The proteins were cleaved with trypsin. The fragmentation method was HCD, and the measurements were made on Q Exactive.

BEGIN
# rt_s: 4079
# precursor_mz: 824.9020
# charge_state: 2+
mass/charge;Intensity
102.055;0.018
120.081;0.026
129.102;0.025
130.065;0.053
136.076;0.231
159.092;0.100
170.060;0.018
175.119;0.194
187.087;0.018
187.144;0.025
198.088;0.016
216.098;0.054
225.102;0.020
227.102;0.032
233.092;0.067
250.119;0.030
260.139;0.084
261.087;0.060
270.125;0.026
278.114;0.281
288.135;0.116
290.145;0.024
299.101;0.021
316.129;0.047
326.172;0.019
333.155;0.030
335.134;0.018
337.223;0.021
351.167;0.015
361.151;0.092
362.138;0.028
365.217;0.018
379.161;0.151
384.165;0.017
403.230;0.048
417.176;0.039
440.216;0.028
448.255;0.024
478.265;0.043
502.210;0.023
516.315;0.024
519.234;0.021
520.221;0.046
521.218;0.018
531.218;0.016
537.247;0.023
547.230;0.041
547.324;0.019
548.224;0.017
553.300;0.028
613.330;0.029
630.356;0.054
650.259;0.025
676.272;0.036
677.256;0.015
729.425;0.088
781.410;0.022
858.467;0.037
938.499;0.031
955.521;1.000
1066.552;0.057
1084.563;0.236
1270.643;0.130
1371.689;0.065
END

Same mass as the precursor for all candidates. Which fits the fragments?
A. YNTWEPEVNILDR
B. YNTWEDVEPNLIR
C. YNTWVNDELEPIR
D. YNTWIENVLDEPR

The answer is A. Matched b and y ions: 15 for A, 8 for B, 6 for C and 6 for D.

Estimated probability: 99%
Fragment ions: 102.055: immonium E | 136.076: immonium Y | 159.092: immonium W | 175.119: y(1) | 198.088: int NT-H2O | 216.098: int NT | 227.102: int EP | 250.119: a(2) | 260.139: int TW-CO | 261.087: b(2)-NH3 | 270.125: int TW-H2O | 278.114: b(2) | 288.135: int TW | 290.145: y(2) | 316.129: int WE | 326.172: int PEV | 351.167: a(3) | 361.151: b(3)-H2O | 362.138: b(3)-NH3 | 365.217: y(6)²⁺ | 379.161: b(3) | 403.230: y(3) | 417.176: int TWE | 440.216: int PEVN | 478.265: y(8)²⁺ | 516.315: y(4) | 531.218: int NTWE | 547.230: b(4)-H2O | 553.300: int PEVNI | 613.330: y(5)-NH3 | 630.356: y(5) | 676.272: b(5)-H2O | 677.256: b(5)-NH3 | 729.425: y(6) | 858.467: y(7) | 938.499: y(8)-NH3 | 955.521: y(8) | 1066.552: y(9)-H2O | 1084.563: y(9) | 1270.643: y(10) | 1371.689: y(11)